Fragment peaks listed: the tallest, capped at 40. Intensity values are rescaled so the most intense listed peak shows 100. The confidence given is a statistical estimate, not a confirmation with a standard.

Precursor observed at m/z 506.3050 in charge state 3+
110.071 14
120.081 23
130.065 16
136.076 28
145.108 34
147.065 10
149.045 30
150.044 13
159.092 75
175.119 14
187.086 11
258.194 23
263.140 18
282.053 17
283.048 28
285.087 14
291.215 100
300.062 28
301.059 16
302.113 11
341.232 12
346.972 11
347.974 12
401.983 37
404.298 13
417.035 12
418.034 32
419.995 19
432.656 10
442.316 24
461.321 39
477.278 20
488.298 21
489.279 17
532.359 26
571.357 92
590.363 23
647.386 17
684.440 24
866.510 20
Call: (itraq4)-IIAELWDAGIK(itraq4), probability 0.99
Chemical formula: C66[13C]6H117N15[15N]2O18 | Precursor mass error: +1.8 ppm | Bond coverage: 9 of 10 | Source protein: Histidine--tRNA ligase, mitochondrial (Hars2, Q99KK9) | Protein's organism: Mus musculus | Order not shown by the fragments: I2-A3
Marked peaks: 145.108 (tag ion) | 159.092 (immonium W) | 258.194 (b1) | 291.215 (y1) | 302.113 (int(WD)) | 404.298 (y2) | 442.316 (b3) | 461.321 (y3) | 532.359 (y4) | 571.357 (b4) | 647.386 (y5) | 684.440 (b5)

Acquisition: The sample was sourced from Mus musculus. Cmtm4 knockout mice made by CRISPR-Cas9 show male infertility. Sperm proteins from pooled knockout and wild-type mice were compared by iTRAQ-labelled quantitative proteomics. Recorded for this sample: material: sperm; itraq mix: Cmtm4 knockout and wild type. The sample was digested using trypsin. Mass spectrometer: Q Exactive.